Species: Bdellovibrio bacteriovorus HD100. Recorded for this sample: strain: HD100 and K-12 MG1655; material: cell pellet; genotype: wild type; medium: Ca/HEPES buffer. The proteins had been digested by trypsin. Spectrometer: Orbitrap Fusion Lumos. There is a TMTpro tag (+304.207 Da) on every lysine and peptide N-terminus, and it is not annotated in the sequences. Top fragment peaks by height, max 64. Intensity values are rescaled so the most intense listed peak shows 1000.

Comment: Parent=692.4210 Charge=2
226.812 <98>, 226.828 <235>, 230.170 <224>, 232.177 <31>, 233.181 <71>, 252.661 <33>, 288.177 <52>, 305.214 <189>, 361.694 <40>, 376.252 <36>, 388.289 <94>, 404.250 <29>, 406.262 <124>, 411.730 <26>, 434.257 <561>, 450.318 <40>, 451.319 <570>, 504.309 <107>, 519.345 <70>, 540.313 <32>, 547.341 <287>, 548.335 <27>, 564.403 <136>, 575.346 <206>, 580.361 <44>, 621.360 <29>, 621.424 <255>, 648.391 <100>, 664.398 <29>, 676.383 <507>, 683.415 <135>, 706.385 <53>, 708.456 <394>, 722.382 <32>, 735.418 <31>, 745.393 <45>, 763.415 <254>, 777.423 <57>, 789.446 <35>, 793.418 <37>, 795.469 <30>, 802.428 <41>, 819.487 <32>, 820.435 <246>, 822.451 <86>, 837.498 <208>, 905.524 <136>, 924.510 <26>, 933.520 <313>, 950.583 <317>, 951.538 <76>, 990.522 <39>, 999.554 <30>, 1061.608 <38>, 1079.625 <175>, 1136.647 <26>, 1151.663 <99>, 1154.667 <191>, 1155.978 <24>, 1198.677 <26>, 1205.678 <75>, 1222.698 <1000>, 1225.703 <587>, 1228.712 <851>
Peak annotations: 451.319 (y1 +K) | 564.403 (y2 +L) | 621.424 (y3 +G) | 708.456 (y4 +S) | 837.498 (y5 +E) | 950.583 (y6 +L) | 434.257 (b1 +E) | 547.341 (b2 +L) | 676.383 (b3 +E) | 763.415 (b4 +S) | 820.435 (b5 +G) | 933.520 (b6 +L) | 819.487 (y5-H2O) | 802.428 (b5-H2O) | 406.262 (a1) | 519.345 (a2) | 648.391 (a3) | 735.418 (a4) | 905.524 (a6) | 683.415 (parent-H2O++) | 305.214 (tag ion)
Peptide call: ELESGLK
Estimated probability: 0.99
Competing matches: -
Formula: C49[13C]14H108N10[15N]4O19
Mass error: +0.6 ppm
Intensity explained: 49%
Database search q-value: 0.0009
Protein: Serine protein kinase (prkA, Q6MR70)
Residues: 491-497
Taxon: Bdellovibrio bacteriovorus
Order not fixed by the main ion series: none